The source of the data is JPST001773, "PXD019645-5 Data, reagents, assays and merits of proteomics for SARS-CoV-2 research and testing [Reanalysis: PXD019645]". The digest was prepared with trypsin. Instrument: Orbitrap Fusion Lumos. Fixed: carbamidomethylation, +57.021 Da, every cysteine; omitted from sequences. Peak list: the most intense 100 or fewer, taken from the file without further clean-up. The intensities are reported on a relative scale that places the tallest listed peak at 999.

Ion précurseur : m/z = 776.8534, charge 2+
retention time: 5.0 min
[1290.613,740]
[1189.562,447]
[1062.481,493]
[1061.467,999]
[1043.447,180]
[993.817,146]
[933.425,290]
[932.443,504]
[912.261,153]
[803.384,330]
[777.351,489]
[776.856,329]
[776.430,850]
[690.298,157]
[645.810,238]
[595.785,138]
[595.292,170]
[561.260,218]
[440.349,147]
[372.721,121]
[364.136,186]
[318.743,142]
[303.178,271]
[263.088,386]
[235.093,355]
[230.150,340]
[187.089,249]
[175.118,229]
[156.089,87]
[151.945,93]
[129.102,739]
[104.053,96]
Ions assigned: 104.053 -> M immonium, 175.118 -> y(1), 230.150 -> internal TK, 235.093 -> a(2), 263.088 -> b(2), 303.178 -> y(2), 364.136 -> b(3), 561.260 -> y(4), 595.292 -> y(9)²⁺, 645.810 -> y(10)²⁺, 690.298 -> y(5), 803.384 -> y(6), 932.443 -> y(7), 1043.447 -> y(8)-H2O, 1061.467 -> y(8), 1189.562 -> y(9), 1290.613 -> y(10)
Proposed peptides:
- MMTKEELEEEQR: 99%
PTMs: none; Calculated mass: 1551.6909 Da; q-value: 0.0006; Precursor neutral mass: 1551.692 Da; Order not fixed by the main ion series: none